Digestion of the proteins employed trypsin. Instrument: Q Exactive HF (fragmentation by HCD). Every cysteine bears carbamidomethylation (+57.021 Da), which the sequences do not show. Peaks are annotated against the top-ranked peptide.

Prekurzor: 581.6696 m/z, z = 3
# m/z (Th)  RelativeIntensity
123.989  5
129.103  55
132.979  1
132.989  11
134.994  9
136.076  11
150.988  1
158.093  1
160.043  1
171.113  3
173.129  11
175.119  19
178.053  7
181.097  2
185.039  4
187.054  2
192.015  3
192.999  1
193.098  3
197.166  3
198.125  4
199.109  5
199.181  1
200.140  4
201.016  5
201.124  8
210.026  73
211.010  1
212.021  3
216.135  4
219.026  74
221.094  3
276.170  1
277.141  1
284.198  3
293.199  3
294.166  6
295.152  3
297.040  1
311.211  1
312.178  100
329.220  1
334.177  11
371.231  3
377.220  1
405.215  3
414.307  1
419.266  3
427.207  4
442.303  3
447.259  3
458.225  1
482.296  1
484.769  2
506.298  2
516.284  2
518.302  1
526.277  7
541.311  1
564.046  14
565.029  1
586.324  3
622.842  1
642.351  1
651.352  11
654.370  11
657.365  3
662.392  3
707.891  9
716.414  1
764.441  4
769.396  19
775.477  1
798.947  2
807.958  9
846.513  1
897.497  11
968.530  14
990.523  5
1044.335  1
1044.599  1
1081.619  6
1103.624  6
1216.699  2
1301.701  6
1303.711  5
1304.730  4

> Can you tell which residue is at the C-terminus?
Arginine, i.e. R.

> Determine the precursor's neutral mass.
It comes to 1741.987 Da, via (m/z − 1.00728) × 3.

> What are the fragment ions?
y1 175.119; y2 312.178; y3 427.207; y4 526.277; y5 654.370; y6 769.396; y7 897.497; y8 968.530; y8 2+ 484.769; y9 1081.619; y9 2+ 541.311; y10 2+ 622.842; y11 1301.701; y11 2+ 651.352; y12 2+ 707.891; y13 2+ 764.441; y14 2+ 807.958; b2 216.135; b3 329.220; b4 442.303; b6 662.392; b7 775.477; b8 846.513; b13 2+ 716.414; y1-NH3 158.093; y2-H2O 294.166; y2-NH3 295.152; y11-H2O 2+ 642.351; y14-H2O 2+ 798.947; b2-H2O 198.125; b2-NH3 199.109; b3-H2O 311.211; b5-NH3 482.296; a4 414.307; internal-LG 171.113; internal-SI-CO 173.129; internal-GY-CO 193.098; internal-AK 200.140; internal-SI 201.124; internal-GY 221.094; internal-ILG 284.198; internal-LGY 334.177; internal-SILG 371.231; internal-GYLA 405.215; internal-ILGY 447.259; internal-DKVD 458.225; imm(Y) 136.076

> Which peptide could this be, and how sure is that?
KSILGYLAKDKVDHR
Confidence: 0.99